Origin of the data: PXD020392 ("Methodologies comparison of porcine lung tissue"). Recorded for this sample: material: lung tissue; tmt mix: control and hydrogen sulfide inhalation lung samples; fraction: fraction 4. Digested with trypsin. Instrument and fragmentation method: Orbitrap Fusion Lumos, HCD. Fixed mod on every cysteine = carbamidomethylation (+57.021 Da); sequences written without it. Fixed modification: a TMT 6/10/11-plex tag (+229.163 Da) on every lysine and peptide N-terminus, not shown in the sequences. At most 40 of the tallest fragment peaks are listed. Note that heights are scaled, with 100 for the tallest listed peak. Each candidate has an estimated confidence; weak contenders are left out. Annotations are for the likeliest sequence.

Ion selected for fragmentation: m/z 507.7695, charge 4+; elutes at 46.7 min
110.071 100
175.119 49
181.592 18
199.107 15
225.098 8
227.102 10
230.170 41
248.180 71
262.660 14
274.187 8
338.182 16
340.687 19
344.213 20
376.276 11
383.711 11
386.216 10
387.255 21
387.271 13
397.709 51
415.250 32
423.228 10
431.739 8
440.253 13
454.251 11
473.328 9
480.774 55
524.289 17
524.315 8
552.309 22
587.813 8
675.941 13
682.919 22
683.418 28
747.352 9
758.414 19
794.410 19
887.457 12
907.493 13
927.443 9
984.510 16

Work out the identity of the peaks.
| m/z | ion |
|---|---|
| 175.12 | y1 |
| 274.19 | y2 |
| 387.27 | y3 |
| 758.41 | y6 |
| 887.46 | y7 |
| 984.51 | y8 |
| 344.21 | b1 |
| 415.25 | b2 |
| 552.31 | b3 |
| 340.69 | b4++ |
| 794.41 | b5 |
| 397.71 | b5++ |
| 907.49 | b6 |
| 454.25 | b6++ |
| 387.26 | a2 |
| 524.32 | a3 |
| 199.11 | internal PE-CO |
| 227.10 | internal PE |
| 110.07 | Imm-H |
| 230.17 | tag ion |

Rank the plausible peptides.
NAHQNIHPENQELVR
P(correct): 99%

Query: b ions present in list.
b1, b2, b3, b4, b5 and b6.

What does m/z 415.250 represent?
At m/z 415.250 the ion is b2, which denotes the first 2 residues (NA), charge 1+.

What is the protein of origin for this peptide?
E3 ubiquitin-protein ligase RNF170 (RNF170, A0A8D1KET9), residues 47 to 61 (not unique: other genes encoding it, 2).